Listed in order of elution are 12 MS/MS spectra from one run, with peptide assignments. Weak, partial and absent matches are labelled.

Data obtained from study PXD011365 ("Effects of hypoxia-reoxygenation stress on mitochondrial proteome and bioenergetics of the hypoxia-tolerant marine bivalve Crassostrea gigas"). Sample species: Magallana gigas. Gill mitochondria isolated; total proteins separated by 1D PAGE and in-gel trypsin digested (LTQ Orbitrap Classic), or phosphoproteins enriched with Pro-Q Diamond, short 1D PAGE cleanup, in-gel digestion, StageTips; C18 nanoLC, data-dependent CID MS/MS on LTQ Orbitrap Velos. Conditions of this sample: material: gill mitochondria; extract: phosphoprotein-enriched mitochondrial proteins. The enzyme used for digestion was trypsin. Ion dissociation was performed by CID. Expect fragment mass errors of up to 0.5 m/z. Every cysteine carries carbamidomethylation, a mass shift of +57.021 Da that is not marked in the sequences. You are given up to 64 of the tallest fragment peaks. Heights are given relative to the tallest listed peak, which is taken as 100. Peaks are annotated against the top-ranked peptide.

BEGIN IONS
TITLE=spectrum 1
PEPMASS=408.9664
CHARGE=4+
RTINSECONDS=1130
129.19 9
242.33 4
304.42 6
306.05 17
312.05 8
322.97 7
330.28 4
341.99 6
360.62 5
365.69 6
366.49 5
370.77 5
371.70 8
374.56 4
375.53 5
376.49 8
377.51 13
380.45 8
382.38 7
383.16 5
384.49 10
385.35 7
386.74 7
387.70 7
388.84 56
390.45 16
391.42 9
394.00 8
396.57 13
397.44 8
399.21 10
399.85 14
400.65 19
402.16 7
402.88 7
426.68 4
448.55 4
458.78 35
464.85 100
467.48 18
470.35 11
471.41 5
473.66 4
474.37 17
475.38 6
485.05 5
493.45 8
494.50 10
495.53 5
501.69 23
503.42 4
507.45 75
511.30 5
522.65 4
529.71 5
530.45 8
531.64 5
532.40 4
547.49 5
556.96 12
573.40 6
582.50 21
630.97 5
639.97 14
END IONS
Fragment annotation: -
Suggested sequence: unassigned

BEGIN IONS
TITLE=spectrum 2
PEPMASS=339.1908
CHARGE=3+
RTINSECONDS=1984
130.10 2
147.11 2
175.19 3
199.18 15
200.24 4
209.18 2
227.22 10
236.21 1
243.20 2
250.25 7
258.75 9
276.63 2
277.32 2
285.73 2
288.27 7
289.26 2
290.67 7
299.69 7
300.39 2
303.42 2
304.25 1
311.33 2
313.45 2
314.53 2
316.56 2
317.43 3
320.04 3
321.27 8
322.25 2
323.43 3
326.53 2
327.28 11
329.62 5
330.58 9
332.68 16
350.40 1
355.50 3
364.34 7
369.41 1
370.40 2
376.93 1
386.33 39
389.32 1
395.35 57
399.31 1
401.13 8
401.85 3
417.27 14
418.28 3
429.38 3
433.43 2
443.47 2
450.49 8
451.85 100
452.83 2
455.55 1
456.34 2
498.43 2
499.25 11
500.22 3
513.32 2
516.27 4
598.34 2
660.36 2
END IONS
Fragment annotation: 175.19 y1 | 417.27 y3 | 516.27 y4 | 258.75 y4++ | 300.39 b5++ | 364.34 b6++ | 499.25 y4-NH3 | 418.28 y3 13C
Suggested sequence: QENKVKNR
P(correct): 25%
Other possibilities: LQQEVELR picked at isotope +1, 15%

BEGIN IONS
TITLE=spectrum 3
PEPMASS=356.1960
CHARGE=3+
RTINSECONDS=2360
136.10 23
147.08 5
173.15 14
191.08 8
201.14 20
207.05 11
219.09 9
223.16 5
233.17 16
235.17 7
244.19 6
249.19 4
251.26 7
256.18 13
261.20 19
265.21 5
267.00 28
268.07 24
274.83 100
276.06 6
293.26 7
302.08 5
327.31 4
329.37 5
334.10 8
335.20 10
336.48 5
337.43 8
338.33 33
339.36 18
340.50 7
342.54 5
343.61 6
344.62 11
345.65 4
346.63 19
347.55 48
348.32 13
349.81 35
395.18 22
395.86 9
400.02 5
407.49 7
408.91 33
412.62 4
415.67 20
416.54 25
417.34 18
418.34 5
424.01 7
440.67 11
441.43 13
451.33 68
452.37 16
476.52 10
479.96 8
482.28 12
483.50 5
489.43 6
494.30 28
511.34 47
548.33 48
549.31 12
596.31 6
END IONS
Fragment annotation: -
Suggested sequence: no reliable match

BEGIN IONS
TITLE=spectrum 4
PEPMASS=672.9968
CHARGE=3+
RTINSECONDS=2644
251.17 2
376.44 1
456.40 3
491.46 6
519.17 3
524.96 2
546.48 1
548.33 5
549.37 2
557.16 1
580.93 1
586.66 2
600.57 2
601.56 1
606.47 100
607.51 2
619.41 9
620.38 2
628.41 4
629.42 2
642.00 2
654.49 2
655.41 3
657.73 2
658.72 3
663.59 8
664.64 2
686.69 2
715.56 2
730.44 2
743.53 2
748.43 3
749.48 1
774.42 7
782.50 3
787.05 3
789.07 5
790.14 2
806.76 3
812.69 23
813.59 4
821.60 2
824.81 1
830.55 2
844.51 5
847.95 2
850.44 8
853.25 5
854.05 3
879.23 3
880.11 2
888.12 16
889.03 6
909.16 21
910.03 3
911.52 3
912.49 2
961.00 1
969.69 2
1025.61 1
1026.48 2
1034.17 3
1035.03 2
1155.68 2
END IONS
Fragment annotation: -
Suggested sequence: no peptide assigned

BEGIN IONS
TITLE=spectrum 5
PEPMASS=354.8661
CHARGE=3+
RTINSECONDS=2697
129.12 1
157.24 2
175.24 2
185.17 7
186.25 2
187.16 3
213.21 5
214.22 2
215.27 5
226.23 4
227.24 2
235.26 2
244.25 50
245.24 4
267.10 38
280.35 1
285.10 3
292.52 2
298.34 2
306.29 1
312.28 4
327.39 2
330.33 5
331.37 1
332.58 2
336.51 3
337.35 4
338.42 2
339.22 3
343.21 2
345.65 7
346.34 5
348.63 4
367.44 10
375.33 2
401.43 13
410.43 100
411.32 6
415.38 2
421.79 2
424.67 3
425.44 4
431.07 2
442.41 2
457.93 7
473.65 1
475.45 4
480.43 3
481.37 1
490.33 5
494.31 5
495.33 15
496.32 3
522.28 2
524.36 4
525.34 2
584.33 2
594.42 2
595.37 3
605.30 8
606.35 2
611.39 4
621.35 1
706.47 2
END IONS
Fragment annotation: 244.25 y2 | 367.44 y6++ | 475.45 y8++ | 215.27 b2 | 330.33 b3 | 605.30 b5 | 410.43 b7++ | 226.23 y2-H2O | 312.28 b3-H2O | 401.43 b7-H2O++ | 187.16 a2 | 606.35 b5 13C
Suggested sequence: LTDFKVDPK
P(correct): 65%

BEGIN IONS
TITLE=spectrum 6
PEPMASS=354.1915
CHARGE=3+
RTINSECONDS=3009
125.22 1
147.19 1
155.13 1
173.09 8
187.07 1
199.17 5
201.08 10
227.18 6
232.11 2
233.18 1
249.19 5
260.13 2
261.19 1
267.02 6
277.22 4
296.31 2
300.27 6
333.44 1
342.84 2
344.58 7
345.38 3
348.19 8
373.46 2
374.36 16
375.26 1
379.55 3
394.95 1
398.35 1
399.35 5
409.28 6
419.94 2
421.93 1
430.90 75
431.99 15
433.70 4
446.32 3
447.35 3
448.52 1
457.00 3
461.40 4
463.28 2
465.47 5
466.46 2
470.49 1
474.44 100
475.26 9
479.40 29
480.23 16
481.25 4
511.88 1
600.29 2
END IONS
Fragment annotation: -
Suggested sequence: no confident match

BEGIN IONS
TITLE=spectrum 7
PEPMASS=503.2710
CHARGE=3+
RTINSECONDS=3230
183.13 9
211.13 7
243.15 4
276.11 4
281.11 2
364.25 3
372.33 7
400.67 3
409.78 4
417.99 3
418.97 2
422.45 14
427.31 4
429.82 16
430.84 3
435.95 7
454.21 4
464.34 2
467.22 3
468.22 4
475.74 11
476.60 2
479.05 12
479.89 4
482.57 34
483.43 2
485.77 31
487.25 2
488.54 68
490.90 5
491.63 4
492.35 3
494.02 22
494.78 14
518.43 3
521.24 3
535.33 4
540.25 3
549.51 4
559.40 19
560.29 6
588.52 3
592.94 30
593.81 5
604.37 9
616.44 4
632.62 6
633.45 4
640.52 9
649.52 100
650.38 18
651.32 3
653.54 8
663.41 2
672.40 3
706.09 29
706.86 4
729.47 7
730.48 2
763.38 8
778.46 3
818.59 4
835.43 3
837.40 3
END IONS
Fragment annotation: -
Suggested sequence: no confident match

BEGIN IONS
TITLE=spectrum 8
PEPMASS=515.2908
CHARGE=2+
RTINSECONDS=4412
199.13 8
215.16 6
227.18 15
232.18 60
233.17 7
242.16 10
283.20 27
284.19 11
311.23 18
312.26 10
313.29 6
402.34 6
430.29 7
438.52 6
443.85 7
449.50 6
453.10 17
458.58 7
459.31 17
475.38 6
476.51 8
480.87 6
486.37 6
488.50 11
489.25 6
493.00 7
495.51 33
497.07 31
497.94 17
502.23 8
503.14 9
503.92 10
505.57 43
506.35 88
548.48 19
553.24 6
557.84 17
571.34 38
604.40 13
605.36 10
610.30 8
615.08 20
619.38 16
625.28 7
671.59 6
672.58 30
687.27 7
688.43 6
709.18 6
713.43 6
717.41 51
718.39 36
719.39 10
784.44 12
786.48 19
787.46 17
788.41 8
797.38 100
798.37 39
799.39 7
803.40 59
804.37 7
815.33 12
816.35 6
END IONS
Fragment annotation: 232.18 y2 | 571.34 y5 | 803.40 y7 | 402.34 y7++ | 227.18 b2 | 459.31 b4 | 215.16 y2-NH3 | 553.24 y5-H2O | 199.13 a2 | 506.35 precursor-H2O++ | 804.37 y7 13C
Suggested sequence: ILMTPELGR
P(correct): 75%

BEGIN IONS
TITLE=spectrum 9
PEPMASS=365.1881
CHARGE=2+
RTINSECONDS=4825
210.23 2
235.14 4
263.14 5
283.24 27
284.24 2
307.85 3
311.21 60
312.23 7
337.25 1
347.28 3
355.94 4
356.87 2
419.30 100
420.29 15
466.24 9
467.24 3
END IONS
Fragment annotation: -
Suggested sequence: unidentified

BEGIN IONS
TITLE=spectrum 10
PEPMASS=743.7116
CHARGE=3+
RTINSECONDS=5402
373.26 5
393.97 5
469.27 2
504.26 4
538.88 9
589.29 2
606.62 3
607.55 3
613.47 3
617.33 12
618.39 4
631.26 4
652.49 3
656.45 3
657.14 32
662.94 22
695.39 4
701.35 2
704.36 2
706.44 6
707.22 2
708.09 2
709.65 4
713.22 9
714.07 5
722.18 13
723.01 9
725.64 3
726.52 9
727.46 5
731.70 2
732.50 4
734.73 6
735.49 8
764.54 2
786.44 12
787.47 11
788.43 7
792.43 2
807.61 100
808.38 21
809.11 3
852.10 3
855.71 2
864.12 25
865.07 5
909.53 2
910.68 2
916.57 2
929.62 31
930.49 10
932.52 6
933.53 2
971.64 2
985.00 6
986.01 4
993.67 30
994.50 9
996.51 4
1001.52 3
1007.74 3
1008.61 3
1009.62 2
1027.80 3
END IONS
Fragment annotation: -
Suggested sequence: no reliable match

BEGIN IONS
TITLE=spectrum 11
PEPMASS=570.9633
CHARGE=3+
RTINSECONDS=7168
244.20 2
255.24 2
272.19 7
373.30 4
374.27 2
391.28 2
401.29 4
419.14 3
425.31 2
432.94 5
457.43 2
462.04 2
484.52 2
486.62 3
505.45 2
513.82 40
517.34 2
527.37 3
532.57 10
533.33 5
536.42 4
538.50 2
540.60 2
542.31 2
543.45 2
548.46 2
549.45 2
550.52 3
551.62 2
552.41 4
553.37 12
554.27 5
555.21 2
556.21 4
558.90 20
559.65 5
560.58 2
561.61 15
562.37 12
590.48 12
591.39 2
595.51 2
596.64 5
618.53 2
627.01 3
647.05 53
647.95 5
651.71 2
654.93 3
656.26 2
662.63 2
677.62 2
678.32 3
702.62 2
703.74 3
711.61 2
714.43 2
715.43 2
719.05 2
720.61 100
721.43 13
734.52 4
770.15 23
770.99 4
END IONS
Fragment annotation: -
Suggested sequence: unassigned

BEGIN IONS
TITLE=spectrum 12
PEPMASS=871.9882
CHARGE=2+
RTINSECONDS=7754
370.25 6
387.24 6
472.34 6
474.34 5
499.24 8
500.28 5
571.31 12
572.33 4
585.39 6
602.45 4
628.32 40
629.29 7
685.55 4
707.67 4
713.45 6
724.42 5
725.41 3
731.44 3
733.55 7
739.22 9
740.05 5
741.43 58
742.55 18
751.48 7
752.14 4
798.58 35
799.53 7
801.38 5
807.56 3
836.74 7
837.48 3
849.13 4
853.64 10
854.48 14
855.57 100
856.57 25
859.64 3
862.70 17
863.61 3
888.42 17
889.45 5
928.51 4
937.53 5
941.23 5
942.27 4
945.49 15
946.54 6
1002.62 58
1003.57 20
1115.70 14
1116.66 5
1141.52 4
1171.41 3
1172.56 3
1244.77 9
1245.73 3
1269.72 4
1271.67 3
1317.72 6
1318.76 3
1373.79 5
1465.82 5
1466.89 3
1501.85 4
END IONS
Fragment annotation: -
Suggested sequence: not identified